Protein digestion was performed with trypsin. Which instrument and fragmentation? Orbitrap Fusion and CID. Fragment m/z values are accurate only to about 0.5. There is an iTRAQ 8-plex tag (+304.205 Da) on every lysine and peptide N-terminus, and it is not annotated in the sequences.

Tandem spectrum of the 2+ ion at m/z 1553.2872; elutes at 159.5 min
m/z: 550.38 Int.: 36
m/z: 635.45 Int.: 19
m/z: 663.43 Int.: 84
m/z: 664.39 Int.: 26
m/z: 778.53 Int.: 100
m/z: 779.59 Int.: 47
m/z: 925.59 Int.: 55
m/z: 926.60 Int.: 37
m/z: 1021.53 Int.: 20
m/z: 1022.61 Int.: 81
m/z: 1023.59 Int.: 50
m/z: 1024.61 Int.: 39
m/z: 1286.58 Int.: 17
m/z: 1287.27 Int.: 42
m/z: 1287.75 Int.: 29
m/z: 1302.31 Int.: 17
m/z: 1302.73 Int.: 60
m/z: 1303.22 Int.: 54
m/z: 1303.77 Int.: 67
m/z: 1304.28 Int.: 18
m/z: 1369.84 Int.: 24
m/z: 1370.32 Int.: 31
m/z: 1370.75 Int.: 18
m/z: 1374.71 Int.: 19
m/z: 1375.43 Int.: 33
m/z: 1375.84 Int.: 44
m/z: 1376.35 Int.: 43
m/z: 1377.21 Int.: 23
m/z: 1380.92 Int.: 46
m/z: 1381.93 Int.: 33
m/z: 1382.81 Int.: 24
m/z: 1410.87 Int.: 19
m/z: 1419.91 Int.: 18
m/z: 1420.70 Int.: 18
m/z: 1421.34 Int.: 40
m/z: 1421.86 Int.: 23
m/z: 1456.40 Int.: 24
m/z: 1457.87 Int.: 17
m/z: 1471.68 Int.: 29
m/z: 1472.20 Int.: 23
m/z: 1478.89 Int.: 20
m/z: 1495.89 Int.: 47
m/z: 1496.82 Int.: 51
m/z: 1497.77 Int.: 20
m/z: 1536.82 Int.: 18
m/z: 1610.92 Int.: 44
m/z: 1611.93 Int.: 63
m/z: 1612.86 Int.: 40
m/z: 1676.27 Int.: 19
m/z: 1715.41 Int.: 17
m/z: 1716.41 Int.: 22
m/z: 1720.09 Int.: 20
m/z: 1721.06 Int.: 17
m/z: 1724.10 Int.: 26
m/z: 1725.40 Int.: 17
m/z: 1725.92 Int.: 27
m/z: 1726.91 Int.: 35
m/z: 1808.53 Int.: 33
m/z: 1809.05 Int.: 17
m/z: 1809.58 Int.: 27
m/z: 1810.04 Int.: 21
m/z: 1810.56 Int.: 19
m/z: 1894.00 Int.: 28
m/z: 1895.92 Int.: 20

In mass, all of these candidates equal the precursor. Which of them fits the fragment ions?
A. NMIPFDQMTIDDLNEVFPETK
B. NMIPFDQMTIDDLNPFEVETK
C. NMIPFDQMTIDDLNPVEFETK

A, namely NMIPFDQMTIDDLNEVFPETK.

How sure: 99%
Peak labels:
778.53  y4
925.59  y5
1380.92  y9
1495.89  y10
1610.92  y11
1724.10  y12
550.38  b2
663.43  b3
1022.61  b6
1725.92  b12
635.45  a3
1478.89  y10-17 or b10-17
664.39  b3 isotope
779.59  y4 isotope
926.60  y5 isotope
1023.59  b6 isotope
1381.93  y9 isotope
1496.82  y10 isotope
1726.91  b12 isotope